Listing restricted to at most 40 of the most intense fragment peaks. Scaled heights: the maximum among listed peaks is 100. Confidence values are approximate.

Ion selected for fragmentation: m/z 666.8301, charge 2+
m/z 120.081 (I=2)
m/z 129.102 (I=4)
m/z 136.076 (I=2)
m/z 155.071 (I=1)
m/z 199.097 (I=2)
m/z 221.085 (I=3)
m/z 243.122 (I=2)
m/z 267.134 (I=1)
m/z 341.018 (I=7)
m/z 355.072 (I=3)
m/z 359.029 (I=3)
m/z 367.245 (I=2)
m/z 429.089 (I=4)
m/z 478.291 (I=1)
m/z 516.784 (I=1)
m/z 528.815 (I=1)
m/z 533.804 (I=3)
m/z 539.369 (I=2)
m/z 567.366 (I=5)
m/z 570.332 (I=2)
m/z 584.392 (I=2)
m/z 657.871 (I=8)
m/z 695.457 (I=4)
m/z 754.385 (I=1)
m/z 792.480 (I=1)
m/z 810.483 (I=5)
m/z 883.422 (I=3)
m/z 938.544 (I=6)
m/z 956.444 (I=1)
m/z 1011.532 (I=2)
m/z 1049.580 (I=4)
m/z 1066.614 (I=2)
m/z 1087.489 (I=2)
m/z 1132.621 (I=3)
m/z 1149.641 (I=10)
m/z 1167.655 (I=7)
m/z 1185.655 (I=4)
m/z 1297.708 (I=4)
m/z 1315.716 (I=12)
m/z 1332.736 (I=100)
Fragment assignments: 754.385 -> y6, 883.422 -> y7 +E, 1011.532 -> y8 +K, 956.444 -> b8, 1087.489 -> b9 +M, 129.102 -> y1-H2O, 120.081 -> immonium F, 136.076 -> immonium Y
Proposed peptide: GTYKETEFMVK, probability 90%
Modified residues: none
Molecular formula: C60H93N13O19S
Share of listed intensity explained: 7%
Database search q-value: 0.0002
Source protein: Ligand-dependent nuclear receptor-interacting factor 1 (LRIF1, Q5T3J3)
Protein positions: 607-617
Likely interfering peptide: RPLSLKDQQTF (2+), giving 267.134 -> y2, 367.245 -> b3, 567.366 -> b5, 695.457 -> b6, 938.544 -> b8, 1066.614 -> b9, 1167.655 -> b10

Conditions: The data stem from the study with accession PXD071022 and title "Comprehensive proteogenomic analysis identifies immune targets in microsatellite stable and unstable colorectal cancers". In terms of species, the sample is from Homo sapiens. Conditions of this sample: material: primary tumor tissue (colon); clinical group: colorectal adenocarcinoma; extract: HLA class I peptides (W6/32 immunoprecipitation). No enzymatic digestion preceded the measurement of these peptides. The peptides were measured on Orbitrap Ascend.